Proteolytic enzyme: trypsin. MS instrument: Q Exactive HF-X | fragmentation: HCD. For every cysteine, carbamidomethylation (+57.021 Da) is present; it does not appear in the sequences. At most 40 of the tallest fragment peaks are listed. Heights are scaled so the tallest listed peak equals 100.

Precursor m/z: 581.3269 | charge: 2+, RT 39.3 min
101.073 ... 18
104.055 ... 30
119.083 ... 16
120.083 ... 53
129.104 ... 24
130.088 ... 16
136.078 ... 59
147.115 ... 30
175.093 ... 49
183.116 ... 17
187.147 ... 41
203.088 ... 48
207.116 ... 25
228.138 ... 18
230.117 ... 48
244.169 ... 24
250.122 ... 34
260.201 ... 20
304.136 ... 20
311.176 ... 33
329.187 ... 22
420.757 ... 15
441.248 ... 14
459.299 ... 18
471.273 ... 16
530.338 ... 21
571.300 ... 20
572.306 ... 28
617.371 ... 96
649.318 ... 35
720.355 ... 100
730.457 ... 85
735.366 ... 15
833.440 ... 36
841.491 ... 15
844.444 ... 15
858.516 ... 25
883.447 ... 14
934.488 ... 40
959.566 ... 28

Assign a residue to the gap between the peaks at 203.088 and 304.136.
The gap equals 101.048 and corresponds to threonine (T), which has a residue mass of 101.048.

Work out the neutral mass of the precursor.
1160.639 Da, i.e. (m/z − 1.00728) × 2.

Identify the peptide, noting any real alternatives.
1. MATQLSAAGAIK 0.99

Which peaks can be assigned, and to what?
101.073: imm. Q
104.055: imm. M
129.104: y1-H2O
130.088: y1-NH3
147.115: y1
175.093: a2
203.088: b2
230.117: TQ internal
260.201: y2
304.136: b3
311.176: QLS-H2O internal
329.187: QLS internal
420.757: y9-H2O(2+)
459.299: y5
530.338: y6
617.371: y7
730.457: y8
841.491: y9-NH3
858.516: y9
959.566: y10

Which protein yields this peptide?
Mevalonate kinase (mvk, A0A1D2LEX1, Brochothrix thermosphacta), residues 290 to 301 (shared; other genes: 1).

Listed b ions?
b2 and b3.